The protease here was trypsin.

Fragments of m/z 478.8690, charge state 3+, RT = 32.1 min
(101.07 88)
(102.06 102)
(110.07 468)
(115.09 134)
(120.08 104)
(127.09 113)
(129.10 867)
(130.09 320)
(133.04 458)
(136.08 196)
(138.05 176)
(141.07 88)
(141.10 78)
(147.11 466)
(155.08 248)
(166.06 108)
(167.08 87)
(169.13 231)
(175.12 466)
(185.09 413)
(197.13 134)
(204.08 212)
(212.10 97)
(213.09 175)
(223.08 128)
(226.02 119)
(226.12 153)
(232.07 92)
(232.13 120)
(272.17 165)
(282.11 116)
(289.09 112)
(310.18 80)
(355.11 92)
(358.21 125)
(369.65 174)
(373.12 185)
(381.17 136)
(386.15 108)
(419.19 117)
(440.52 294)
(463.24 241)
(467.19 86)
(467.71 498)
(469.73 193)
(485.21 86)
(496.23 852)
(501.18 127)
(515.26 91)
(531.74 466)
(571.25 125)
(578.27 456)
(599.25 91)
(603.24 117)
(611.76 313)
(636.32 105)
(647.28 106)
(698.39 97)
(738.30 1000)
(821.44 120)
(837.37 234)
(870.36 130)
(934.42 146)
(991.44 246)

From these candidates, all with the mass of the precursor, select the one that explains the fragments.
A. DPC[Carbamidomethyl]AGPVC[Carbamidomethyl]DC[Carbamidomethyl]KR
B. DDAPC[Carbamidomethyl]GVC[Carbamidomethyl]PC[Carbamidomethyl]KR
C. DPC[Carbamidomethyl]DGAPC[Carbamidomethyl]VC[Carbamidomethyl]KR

Answer: A, DPC[Carbamidomethyl]AGPVC[Carbamidomethyl]DC[Carbamidomethyl]KR. Matches among the b and y ions: 17 for A, 3 for B and 7 for C.

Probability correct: 99%
Marked peaks: y1 175.12; y3 463.24; y3²⁺ 232.13; y4 578.27; y5 738.30; y5²⁺ 369.65; y6 837.37; y6²⁺ 419.19; y7 934.42; y7²⁺ 467.71; y8 991.44; y8²⁺ 496.23; y9²⁺ 531.74; y10²⁺ 611.76; y11³⁺ 440.52; b2 213.09; b3 373.12; b5 501.18; y10-NH3²⁺ 603.24; b3-H2O 355.11; a2 185.09; internal-GP-CO 127.09; internal-GP 155.08; internal-PV-CO 169.13; internal-PV 197.13; internal-C[Carbamidomethyl]A-CO 204.08; internal-AGP 226.12; internal-C[Carbamidomethyl]A 232.07; internal-C[Carbamidomethyl]AG 289.09; internal-PC[Carbamidomethyl]AG 386.15; imm C(cam) 133.04